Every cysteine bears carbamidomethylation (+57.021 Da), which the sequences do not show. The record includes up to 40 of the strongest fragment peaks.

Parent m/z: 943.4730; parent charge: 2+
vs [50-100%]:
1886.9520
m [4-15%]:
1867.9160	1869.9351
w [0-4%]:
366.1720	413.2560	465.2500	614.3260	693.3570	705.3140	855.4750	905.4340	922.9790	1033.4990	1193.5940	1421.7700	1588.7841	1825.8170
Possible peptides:
#1 EHVVEVSESNMVTIAGGK 0.60
Peak assignments:
1193.59  y12
366.17  b3
465.25  b4
693.36  b6

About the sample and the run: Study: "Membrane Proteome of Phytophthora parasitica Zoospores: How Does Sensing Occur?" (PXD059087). The sample was obtained from Phytophthora nicotianae. Digestion of the proteins employed trypsin. The measurements were made on timsTOF Pro.